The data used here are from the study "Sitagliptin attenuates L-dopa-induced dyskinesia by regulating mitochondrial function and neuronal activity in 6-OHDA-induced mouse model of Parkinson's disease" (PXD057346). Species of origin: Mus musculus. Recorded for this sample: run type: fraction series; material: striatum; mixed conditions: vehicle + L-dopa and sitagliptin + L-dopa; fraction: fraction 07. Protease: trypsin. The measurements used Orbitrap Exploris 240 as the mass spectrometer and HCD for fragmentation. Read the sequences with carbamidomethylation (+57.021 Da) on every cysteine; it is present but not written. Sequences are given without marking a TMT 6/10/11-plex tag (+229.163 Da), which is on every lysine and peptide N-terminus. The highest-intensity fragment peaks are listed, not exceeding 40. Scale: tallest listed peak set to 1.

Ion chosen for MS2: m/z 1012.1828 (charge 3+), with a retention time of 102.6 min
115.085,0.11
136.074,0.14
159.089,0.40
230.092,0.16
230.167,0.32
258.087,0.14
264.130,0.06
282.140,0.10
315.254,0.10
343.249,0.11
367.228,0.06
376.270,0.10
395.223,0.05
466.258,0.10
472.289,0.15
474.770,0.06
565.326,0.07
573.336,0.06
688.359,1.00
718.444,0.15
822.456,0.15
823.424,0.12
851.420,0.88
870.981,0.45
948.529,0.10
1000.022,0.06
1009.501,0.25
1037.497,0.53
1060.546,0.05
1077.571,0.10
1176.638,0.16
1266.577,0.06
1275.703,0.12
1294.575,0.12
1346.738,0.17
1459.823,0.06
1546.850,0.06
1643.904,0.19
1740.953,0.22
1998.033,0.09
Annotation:
ion	m/z
y1	376.270
y3	718.444
y5	948.529
y5^2	474.770
y6	1077.571
y7	1176.638
y8	1275.703
y9	1346.738
y10	1459.823
y11	1546.850
y12	1643.904
y12^2	822.456
y13	1740.953
y13^2	870.981
y15	1998.033
b1	343.249
b2	472.289
b3	573.336
b4	688.359
b5	851.420
b6	1037.497
b8	1294.575
y5-NH3^2	466.258
y6-NH3	1060.546
a1	315.254
a5	823.424
a6	1009.501
a8	1266.577
internal PC-CO	230.092
internal PC	258.087
internal PPS-H2O	264.130
internal PPS	282.140
internal PPSL	395.223
internal PPSLAV	565.326
Imm-Y	136.074
Imm-W	159.089
cleaved tag	230.167
Proposed sequence: IETDYWPCPPSLAVVETEWRK
Chance of being right: 0.99
Formula: C134[13C]8H214N30[15N]2O39S; From protein: Dematin (Dmtn, Q9WV69); Residues: 187-207; Species: Mus musculus; Measured neutral mass: 3033.527 Da